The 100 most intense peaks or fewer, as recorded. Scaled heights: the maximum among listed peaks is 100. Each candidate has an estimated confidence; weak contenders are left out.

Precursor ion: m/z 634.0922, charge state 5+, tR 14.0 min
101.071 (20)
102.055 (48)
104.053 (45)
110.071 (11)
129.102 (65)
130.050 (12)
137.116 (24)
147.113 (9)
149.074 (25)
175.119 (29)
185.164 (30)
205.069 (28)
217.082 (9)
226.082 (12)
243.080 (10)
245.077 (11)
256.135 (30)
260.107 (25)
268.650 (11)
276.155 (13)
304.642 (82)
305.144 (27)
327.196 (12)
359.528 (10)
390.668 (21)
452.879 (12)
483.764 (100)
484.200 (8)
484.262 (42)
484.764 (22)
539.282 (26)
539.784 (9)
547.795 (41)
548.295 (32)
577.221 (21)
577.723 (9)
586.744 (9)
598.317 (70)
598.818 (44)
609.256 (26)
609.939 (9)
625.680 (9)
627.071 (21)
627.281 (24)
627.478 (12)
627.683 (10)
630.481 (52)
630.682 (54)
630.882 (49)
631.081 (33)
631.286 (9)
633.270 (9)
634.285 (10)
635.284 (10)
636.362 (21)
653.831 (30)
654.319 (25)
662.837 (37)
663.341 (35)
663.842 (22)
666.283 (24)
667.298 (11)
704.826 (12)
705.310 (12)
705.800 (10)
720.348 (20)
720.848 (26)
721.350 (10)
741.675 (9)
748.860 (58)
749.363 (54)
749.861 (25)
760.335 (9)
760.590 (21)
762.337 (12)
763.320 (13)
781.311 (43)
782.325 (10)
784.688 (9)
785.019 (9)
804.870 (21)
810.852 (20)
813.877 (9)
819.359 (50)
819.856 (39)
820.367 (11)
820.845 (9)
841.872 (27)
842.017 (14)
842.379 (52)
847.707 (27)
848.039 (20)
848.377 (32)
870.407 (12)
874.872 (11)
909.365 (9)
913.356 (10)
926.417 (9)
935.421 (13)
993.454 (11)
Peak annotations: immonium Q 101.071 | a(1) 102.055 | y(1) 175.119 | int. ED-28 217.082 | int. ED 245.077 | y(5)(2+) 327.196 | b(7)-18(2+) 390.668 | y(8)(2+) 483.764 | y(8)(2+) iso1 484.262 | y(8)(2+) iso2 484.764 | y(9)-17(2+) 539.282 | y(9)-17(2+) iso1 539.784 | y(9)(2+) 547.795 | y(9)(2+) iso1 548.295 | b(10)-18(2+) 577.221 | b(10)-18(2+) iso1 577.723 | y(10)(2+) 598.317 | y(10)(2+) iso1 598.818 | b(5)-18 609.256 | b(5) 627.281 | parent-18(5+) 630.481 | parent-17(5+) 630.682 | parent-17(5+) iso1 630.882 | parent-17(5+) iso2 631.081 | parent-17(5+) iso3 631.286 | y(5)-17 636.362 | y(11)-18(2+) 653.831 | y(11)-17(2+) 654.319 | y(11)(2+) 662.837 | y(11)(2+) iso1 663.341 | y(11)(2+) iso2 663.842 | b(6)-18 666.283 | b(12)-18(2+) 705.800 | y(12)(2+) 720.348 | y(12)(2+) iso1 720.848 | y(12)(2+) iso2 721.350 | y(13)(2+) 748.860 | y(13)(2+) iso1 749.363 | y(13)(2+) iso2 749.861 | b(7)-17 781.311 | b(8)-18 909.365 | b(16)-17(2+) 913.356
First choice: Q(deam)PREDGNEEDKENQGDETQGQQPPQRR
Assignment confidence: leaning, 75%
Also possible: QPREDGN(deam)EEDKENQGDETQGQQPPQRR, doubtful, 5%
Organism: Homo sapiens
Precursor neutral mass: 3165.425 Da

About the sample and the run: Taxon: Homo sapiens. Sample details: material: breast tumour tissue (FFPE) spiked with super-SILAC mix. Protease used: trypsin. Dissociation method: HCD.